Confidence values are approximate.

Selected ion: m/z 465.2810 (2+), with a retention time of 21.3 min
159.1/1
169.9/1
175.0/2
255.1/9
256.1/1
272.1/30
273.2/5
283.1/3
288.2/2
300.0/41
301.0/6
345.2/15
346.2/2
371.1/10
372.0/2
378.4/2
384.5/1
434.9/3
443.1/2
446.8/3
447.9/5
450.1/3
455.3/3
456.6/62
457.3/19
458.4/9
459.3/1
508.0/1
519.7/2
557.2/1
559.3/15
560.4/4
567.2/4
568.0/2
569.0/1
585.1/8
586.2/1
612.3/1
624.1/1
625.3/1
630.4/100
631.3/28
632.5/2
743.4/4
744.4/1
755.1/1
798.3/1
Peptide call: WLATLGLR
Confidence in the match: 99%
Alternative assignments: -
Mods: none
Monoisotopic mass: 928.5494 Da
Bonds covered: 4 of 7
Labelled peaks: 272.1 -> a2, 283.1 -> b2-NH3, 300.0 -> b2, 345.2 -> y3, 371.1 -> b3, 372.0 -> b3 iso1, 456.6 -> p-H2O++, 559.3 -> y5, 560.4 -> y5 iso1, 567.2 -> b5-H2O, 585.1 -> b5, 586.2 -> b5 iso1, 630.4 -> y6, 631.3 -> y6 iso1, 743.4 -> y7, 744.4 -> y7 iso1

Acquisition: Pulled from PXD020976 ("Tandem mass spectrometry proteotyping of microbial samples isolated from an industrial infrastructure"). Digested with trypsin. The instrument was LTQ Orbitrap. MS2 resolution: low (0.5 m/z tolerance).